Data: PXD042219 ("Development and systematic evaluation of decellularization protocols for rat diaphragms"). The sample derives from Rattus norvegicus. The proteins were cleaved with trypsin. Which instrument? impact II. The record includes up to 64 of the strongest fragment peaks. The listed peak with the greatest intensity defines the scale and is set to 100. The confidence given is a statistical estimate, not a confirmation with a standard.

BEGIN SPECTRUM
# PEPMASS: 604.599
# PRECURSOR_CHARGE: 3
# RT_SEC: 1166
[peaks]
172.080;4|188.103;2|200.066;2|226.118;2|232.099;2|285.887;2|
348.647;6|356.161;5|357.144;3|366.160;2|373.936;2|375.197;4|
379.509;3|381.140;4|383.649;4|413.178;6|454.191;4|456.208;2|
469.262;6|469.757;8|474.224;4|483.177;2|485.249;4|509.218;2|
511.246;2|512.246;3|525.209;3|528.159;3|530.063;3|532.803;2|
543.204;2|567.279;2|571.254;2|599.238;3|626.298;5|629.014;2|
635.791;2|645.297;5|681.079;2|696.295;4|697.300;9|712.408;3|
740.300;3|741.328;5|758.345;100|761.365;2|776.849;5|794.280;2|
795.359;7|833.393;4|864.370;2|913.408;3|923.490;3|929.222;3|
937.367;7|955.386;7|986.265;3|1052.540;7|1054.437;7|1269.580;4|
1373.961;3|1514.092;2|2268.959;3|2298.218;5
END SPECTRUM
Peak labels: 357.144 (b4); 413.178 (internal P[+15.9949]GANG); 454.191 (internal PGEP[+15.9949]G); 474.224 (y4); 512.246 (internal P[+15.9949]GANGV); 543.204 (b6); 571.254 (y5-NH3); 626.298 (y13-H2O^2+); 645.297 (y6); 741.328 (y7-NH3); 758.345 (y7); 776.849 (y16^2+); 937.367 (b11-H2O); 955.386 (b11); 1054.437 (b12); 1269.580 (y13)
Leading candidate: DGSPGEP[+15.9949]GANGVP[+15.9949]GNP[+15.9949]GER (confidence 0.35)